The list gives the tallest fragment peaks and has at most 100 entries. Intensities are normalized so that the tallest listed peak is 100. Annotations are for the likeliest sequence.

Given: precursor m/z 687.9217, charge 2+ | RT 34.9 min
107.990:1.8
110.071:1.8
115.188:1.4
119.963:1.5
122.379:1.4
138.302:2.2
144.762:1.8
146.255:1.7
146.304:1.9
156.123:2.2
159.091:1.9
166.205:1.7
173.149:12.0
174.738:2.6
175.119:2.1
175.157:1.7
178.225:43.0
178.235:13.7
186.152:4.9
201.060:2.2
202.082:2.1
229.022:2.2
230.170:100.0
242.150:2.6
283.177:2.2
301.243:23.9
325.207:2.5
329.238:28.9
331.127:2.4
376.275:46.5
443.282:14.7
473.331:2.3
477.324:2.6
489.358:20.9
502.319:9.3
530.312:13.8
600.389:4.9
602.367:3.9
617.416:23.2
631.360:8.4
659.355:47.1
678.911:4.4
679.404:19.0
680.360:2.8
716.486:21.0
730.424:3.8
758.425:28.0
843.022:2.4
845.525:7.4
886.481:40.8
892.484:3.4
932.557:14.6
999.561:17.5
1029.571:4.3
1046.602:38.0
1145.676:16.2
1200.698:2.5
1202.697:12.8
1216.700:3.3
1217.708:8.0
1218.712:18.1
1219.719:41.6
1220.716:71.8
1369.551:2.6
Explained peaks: 202.082 [internal NS]; 230.170 [tag ion]; 242.150 [internal QL]; 301.243 [a1]; 329.238 [b1]; 331.127 [internal NSE]; 376.275 [y1]; 443.282 [b2]; 489.358 [y2]; 502.319 [a3]; 530.312 [b3]; 600.389 [y3-NH3]; 617.416 [y3]; 631.360 [a4]; 659.355 [b4]; 678.911 [precursor-H2O^2+]; 679.404 [precursor-NH3^2+]; 716.486 [y4]; 730.424 [a5]; 758.425 [b5]; 845.525 [y5]; 886.481 [b6]; 932.557 [y6]; 999.561 [b7]; 1029.571 [y7-NH3]; 1046.602 [y7]
Top candidate: [TMT6plex]-VNSEVQLK[TMT6plex], very strong, 99%
PTMs: a TMT 6/10/11-plex tag on the N-terminus and a TMT 6/10/11-plex tag on K8; Elemental formula: C55[13C]8H109N13[15N]2O18; Matched intensity: 64%; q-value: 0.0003; From protein: Zfp385a protein (Zfp385a, B2RYC6); Location: 299-306

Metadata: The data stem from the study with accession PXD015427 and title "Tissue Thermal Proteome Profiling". The analysed material came from Rattus norvegicus. For digestion, trypsin was used. MS/MS on Q Exactive, fragmentation by HCD.